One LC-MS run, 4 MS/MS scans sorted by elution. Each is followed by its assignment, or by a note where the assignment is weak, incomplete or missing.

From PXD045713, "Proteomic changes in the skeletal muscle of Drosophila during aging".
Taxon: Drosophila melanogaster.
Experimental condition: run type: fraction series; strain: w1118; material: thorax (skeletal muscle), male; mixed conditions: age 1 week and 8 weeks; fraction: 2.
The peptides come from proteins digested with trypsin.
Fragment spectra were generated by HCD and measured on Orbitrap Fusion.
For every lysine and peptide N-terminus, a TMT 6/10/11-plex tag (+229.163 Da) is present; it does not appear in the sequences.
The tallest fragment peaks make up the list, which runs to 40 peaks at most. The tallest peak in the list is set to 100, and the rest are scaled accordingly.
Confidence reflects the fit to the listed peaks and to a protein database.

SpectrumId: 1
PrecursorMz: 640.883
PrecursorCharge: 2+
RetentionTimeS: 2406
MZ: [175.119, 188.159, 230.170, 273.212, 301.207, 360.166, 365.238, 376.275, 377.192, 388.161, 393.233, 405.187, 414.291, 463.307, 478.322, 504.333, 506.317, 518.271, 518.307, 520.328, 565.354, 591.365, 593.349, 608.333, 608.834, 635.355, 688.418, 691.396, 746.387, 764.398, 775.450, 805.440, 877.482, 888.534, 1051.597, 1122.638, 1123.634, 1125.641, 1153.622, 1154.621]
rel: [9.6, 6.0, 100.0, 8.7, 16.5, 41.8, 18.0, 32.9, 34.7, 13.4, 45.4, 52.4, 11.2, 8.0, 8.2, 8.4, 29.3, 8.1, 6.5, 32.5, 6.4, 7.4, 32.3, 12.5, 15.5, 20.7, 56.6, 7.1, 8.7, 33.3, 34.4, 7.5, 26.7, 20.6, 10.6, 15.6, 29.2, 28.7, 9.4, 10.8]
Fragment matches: cleaved tag 230.17; a1 365.24; y1 376.28; b1 393.23; a2 478.32; y2 504.33; b2 506.32; a3 565.35; y3 591.37; b3 593.35; y4 688.42; y5 775.45; y6 888.53
Candidate sequences: {"YLSPSQK": "95%"}
Formula: C53[13C]8H99N11[15N]2O16
Residues the ladder does not order: none

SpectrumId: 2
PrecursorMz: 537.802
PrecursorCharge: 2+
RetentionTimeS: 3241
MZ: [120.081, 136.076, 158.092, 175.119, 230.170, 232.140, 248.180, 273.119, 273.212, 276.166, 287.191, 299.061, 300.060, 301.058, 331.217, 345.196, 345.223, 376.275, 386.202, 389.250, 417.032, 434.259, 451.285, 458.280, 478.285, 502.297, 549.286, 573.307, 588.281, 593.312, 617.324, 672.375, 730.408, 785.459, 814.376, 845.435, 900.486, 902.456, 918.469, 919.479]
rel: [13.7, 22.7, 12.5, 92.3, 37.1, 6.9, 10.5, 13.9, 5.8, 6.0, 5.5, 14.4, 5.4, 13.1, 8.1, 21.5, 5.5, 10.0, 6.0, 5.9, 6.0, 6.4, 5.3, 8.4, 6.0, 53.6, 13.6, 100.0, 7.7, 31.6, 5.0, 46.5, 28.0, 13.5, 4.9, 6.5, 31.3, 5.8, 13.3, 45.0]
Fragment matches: y1-NH3 158.09; y1 175.12; cleaved tag 230.17; y2-NH3 273.12; b1 345.20; y3-NH3 386.20; b2 458.28; y4 502.30; b3 573.31; y5 617.32; b4 672.38; y6 730.41; b5 785.46; b6 900.49
Candidate sequences: {"DLDVLDR": "95%"}
Formula: C43[13C]4H80N11[15N]O16
Residues the ladder does not order: none

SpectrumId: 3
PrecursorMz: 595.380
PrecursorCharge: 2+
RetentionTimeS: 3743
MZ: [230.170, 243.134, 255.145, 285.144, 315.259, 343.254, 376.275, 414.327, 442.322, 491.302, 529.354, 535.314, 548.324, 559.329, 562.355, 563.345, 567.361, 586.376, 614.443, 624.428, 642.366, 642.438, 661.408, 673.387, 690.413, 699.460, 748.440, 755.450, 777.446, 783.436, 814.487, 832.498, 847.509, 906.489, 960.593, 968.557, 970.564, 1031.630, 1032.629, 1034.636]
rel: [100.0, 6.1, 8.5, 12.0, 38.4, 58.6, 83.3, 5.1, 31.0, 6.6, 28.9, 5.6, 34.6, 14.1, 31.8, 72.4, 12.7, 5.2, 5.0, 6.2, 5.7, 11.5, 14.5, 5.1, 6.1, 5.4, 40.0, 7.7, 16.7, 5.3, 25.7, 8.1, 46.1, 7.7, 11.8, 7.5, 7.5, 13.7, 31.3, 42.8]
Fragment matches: cleaved tag 230.17; a1 315.26; b1 343.25; y1 376.28; a2 414.33; b2 442.32; y2 491.30; b3 529.35; b4 586.38; y4 661.41; b5 699.46; y5 748.44; b6 814.49; y6 847.51
Candidate sequences: {"IVSGLDK": "35%", "ISVGLDK": "25%"}

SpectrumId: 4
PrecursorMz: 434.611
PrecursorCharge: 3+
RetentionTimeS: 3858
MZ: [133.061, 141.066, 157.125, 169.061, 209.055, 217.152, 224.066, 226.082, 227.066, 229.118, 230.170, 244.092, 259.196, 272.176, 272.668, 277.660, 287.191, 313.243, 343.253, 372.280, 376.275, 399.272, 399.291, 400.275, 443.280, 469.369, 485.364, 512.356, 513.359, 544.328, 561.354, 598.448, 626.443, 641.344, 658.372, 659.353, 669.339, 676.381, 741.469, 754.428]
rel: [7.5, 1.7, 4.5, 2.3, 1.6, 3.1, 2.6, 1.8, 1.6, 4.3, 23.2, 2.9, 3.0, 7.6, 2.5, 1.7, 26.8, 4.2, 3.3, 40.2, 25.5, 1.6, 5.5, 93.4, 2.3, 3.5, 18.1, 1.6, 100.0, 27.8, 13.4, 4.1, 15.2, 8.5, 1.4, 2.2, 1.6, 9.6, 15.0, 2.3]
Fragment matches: int LD 229.12; cleaved tag 230.17; y3-NH3++ 272.67; b1 343.25; a2 372.28; y1 376.28; b2 400.28; a3 485.36; b3 513.36; y3-NH3 544.33; y3 561.35; a4 598.45; b4 626.44; y4-H2O 658.37; y4-NH3 659.35; y4 676.38; b5 741.47
Candidate sequences: {"IGLLDNAK": "90%"}
Formula: C53[13C]8H106N12[15N]2O16
Residues the ladder does not order: N6-A7